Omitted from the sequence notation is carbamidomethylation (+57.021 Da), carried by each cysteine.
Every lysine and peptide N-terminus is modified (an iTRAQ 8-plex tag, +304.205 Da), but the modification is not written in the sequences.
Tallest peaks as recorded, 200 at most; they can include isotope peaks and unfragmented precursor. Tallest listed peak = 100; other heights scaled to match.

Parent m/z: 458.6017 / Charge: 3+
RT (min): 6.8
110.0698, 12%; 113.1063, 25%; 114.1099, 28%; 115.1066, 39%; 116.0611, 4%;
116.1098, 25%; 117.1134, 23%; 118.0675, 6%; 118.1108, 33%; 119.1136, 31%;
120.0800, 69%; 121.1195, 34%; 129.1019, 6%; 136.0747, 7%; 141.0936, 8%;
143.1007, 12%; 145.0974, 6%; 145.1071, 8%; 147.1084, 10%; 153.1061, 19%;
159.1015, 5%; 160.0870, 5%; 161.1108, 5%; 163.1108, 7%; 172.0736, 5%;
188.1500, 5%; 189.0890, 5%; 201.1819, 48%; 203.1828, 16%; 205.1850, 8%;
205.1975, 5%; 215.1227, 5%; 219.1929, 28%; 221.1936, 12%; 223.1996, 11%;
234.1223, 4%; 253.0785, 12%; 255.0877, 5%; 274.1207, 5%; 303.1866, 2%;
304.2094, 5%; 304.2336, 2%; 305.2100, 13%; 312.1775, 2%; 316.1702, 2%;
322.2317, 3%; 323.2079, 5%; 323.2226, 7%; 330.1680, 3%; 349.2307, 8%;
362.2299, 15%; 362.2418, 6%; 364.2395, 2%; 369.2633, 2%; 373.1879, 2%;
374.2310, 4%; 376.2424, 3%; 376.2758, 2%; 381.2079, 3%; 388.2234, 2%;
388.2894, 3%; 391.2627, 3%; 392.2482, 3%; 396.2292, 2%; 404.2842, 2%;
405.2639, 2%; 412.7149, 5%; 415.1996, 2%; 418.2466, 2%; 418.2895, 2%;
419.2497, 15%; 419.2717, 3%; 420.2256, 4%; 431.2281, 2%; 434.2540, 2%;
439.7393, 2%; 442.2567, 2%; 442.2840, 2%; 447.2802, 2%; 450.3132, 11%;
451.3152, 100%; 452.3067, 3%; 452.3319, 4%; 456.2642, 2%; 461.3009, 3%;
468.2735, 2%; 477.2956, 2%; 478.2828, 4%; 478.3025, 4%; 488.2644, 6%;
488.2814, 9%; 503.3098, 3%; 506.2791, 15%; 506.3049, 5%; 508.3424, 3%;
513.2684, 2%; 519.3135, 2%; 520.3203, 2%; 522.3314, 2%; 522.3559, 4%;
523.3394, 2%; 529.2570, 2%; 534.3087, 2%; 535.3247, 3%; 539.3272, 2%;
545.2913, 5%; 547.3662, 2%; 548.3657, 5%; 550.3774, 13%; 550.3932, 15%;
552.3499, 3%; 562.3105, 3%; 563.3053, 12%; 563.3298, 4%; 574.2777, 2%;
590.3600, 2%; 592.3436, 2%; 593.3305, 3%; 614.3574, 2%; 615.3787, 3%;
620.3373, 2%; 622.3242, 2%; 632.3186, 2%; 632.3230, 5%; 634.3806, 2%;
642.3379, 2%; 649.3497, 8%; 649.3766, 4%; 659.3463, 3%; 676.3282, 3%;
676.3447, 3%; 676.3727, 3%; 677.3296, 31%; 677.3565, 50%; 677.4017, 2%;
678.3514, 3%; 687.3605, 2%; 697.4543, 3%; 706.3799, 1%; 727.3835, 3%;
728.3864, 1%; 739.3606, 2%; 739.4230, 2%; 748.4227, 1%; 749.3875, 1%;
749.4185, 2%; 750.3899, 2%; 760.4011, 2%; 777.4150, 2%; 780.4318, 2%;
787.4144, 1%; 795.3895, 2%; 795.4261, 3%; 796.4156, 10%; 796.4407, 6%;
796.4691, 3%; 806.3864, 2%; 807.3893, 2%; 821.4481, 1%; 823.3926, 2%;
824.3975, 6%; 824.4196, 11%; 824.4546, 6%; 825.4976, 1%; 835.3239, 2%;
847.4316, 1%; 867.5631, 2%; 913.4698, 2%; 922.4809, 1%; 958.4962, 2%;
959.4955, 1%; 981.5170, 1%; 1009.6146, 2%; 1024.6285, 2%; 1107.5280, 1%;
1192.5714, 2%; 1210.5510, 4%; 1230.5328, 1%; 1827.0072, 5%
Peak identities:
- y1 +K, 451.3152
- y2 +V, 550.3932
- y3 +F, 697.4543
- y3++, 349.2307
- y6++ +SGN, 478.2828
- b1 +G, 362.2299
- b2 +G, 419.2497
- b3 +S, 506.2791
- b4 +G, 563.3053
- b5 +N, 677.3565
- b6 +F, 824.4196
- b3-H2O, 488.2814
- b4-H2O, 545.2913
- b5-H2O, 659.3463
- a2, 391.2627
- cleaved tag, 305.2100
- reporter, 113.1063
- reporter, 114.1099
- reporter, 115.1066
- reporter, 116.1098
- reporter, 117.1134
- reporter, 118.1108
- reporter, 119.1136
- reporter, 121.1195
Possible sequences:
1. GGSGNFVK [very high]
PTMs: only the fixed ones
Precursor mass error: -6.7 ppm
Matched intensity: 41%
Order taken from the database: none

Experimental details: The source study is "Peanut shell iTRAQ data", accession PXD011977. Origin (species): Arachis hypogaea. The sample: run type: fraction series; material: shell; extract: high-pH reversed-phase peptide fraction; itraq channels: mixed treatment conditions. Digest: trypsin. The experiment used TripleTOF 5600 as its mass spectrometer.